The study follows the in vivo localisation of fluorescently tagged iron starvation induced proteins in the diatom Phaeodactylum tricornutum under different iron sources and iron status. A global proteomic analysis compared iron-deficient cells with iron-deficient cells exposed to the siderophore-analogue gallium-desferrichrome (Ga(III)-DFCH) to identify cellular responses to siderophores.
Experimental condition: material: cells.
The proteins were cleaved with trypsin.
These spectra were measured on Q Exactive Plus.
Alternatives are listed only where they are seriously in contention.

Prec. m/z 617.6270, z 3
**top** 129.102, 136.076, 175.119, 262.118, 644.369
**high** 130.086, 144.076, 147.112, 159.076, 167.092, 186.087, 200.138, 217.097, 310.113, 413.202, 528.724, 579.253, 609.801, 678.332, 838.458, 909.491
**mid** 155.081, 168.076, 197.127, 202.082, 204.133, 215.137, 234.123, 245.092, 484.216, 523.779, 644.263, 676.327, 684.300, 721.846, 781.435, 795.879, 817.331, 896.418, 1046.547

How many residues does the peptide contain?
17 residues in total.

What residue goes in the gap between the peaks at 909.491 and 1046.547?
The gap is 137.056, which matches histidine (H), residue mass 137.059.

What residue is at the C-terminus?
Arginine (R)

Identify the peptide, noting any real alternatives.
{"FNFSHGDHAGHGAVLER": 0.99}

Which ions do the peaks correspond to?
175.119 y1, 234.123 a2, 245.092 b2-NH3, 262.118 b2, 310.113 int. HGD, 523.779 y10 2+, 609.801 y12 2+, 644.369 y6, 678.332 y13 2+, 721.846 y14 2+, 781.435 y7, 838.458 y8, 909.491 y9, 1046.547 y10